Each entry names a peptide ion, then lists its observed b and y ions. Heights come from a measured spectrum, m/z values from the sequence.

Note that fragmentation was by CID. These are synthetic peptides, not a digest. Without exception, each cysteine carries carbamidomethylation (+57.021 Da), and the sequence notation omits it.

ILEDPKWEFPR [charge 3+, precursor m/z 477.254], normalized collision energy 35
227.175|19 <b2>
356.218|2 <b3>
367.685|1 <y5(2+)>
419.240|4 <y3>
431.732|2 <y6(2+)>
471.245|1 <b4>
480.259|3 <y7(2+)>
537.772|4 <y8(2+)>
548.283|4 <y4>
602.293|100 <y9(2+)>
658.835|13 <y10(2+)>
734.362|14 <y5>

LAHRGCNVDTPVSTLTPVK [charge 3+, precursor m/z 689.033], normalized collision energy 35
322.187|3 <b3>
329.710|1 <y6(2+)>
343.234|15 <y3>
348.174|1 <b6(2+)>
373.226|1 <y7(2+)>
405.195|20 <b7(2+)>
444.282|15 <y4>
454.730|60 <b8(2+)>
471.287|64 <y9(2+)>
478.288|4 <b4>
512.243|91 <b9(2+)>
521.811|22 <y10(2+)>
535.310|2 <b5>
557.366|9 <y5>
562.767|100 <b10(2+)>
579.324|1 <y11(2+)>
611.293|12 <b11(2+)>
658.413|16 <y6>
660.828|22 <b12(2+)>
695.341|4 <b6>
704.344|3 <b13(2+)>
745.445|53 <y7>
754.867|4 <b14(2+)>
794.406|1 <y15(2+)>
809.384|6 <b7>
811.409|11 <b15(2+)>
844.514|23 <y8>
861.933|24 <b16(2+)>
872.457|6 <y16(2+)>
908.452|9 <b8>
910.460|5 <b17(2+)>
940.986|9 <y17(2+)>
941.567|99 <y9>
959.994|8 <b18(2+)>
976.505|2 <y18(2+)>
1023.479|16 <b9>
1042.614|34 <y10>
1124.527|28 <b10>
1157.641|27 <y11>
1256.710|2 <y12>

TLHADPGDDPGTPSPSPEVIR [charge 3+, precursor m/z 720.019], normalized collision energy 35
269.635|1 <b5(2+)>
288.203|2 <y2>
307.187|2 <y5(2+)>
352.198|3 <b3>
387.271|2 <y3>
399.229|23 <y7(2+)>
423.235|3 <b4>
442.745|1 <y8(2+)>
491.272|82 <y9(2+)>
510.225|2 <b10(2+)>
538.262|13 <b5>
541.796|4 <y10(2+)>
589.260|100 <b12(2+)>
613.367|9 <y5>
618.833|16 <y12(2+)>
635.315|2 <b6>
637.786|3 <b13(2+)>
676.346|5 <y13(2+)>
681.302|13 <b14(2+)>
692.336|3 <b7>
700.399|5 <y6>
773.344|2 <b16(2+)>
797.452|38 <y7>
807.363|5 <b8>
810.897|5 <y16(2+)>
868.410|1 <y17(2+)>
884.484|13 <y8>
886.392|3 <b18(2+)>
903.929|2 <y18(2+)>
922.390|32 <b9>
935.926|3 <b19(2+)>
972.458|2 <y19(2+)>
981.536|67 <y9>
992.468|3 <b20(2+)>
1076.464|4 <b11>
1082.584|1 <y10>
1177.512|47 <b12>
1361.597|1 <b14>

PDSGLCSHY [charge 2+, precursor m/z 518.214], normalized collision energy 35
182.081|35 <y1>
213.087|33 <b2>
283.605|2 <y4(2+)>
300.119|15 <b3>
319.140|15 <y2>
340.147|2 <y5(2+)>
357.140|6 <b4>
368.658|5 <y6(2+)>
406.172|20 <y3>
412.174|12 <y7(2+)>
427.677|100 <b8(2+)>
469.687|6 <y8(2+)>
470.225|15 <b5>
566.203|42 <y4>
630.255|8 <b6>
679.287|12 <y5>
717.287|3 <b7>
736.308|26 <y6>
823.340|85 <y7>
854.346|33 <b8>
938.367|29 <y8>

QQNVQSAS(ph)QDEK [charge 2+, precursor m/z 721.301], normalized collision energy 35
257.124|6 <b2>
276.155|35 <y2>
371.167|4 <b3>
391.182|40 <y3>
470.236|13 <b4>
486.687|5 <y8(2+)>
519.241|30 <y4>
593.243|33 <y10(2+)>
598.294|4 <b5>
657.272|8 <y11(2+)>
685.326|5 <b6>
686.239|7 <y5>
844.308|100 <y7>
972.367|35 <y8>
1051.420|11 <b9>
1071.435|11 <y9>
1166.447|14 <b10>
1185.478|18 <y10>
1295.490|3 <b11>

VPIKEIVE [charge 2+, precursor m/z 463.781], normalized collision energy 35
148.060|8 <y1>
197.128|4 <b2>
247.129|4 <y2>
310.213|1 <b3>
340.721|2 <b6(2+)>
365.721|2 <y6(2+)>
390.255|7 <b7(2+)>
414.247|100 <y7(2+)>
617.350|5 <y5>
680.434|10 <b6>
730.435|13 <y6>
779.503|25 <b7>
827.487|7 <y7>

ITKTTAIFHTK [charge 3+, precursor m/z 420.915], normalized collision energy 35
215.139|6 <b2>
248.160|4 <y2>
266.648|6 <y4(2+)>
273.168|3 <b5(2+)>
308.687|4 <b6(2+)>
323.190|15 <y5(2+)>
343.234|5 <b3>
358.708|5 <y6(2+)>
365.229|5 <b7(2+)>
385.219|100 <y3>
409.232|14 <y7(2+)>
459.756|6 <y8(2+)>
507.293|4 <b9(2+)>
523.803|45 <y9(2+)>
532.288|38 <y4>
545.329|2 <b5>
557.816|4 <b10(2+)>
574.327|41 <y10(2+)>
616.366|20 <b6>
645.372|10 <y5>
716.409|1 <y6>
729.451|4 <b7>
918.504|3 <y8>